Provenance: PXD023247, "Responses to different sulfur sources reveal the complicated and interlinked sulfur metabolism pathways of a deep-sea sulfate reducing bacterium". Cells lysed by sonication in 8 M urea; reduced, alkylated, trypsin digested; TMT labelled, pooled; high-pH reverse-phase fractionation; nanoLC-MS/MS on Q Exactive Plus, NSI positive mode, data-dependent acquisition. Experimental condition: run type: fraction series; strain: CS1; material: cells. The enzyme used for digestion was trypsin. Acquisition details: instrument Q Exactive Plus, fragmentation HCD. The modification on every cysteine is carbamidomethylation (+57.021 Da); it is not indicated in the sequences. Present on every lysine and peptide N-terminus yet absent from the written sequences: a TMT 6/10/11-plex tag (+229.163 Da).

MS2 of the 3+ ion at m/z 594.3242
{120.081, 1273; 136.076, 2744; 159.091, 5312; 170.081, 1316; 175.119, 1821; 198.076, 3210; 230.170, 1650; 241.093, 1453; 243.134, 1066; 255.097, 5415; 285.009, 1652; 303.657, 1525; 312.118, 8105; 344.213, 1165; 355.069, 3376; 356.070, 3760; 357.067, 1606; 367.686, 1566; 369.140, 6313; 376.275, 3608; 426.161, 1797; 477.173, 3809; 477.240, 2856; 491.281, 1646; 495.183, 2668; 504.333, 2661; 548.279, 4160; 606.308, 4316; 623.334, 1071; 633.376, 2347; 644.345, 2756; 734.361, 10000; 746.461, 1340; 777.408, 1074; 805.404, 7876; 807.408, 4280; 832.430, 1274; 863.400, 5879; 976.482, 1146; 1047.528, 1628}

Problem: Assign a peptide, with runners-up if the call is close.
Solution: EDLGYPMLEQK (near certain)

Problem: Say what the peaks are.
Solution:
y1 376.28
y2 504.33
y3 633.38
y4 746.46
b4 644.35
b5 807.41
imm. Y 136.08
whole tag 230.17
Probably mixed in: NFDQAIEWANSTR (3+, m/z 594.30): y1 175.12, y4 477.24, b2 491.28, y5 548.28, b3 606.31, b4 734.36, b5 805.40, y7 863.40, y8 976.48, b7 1047.53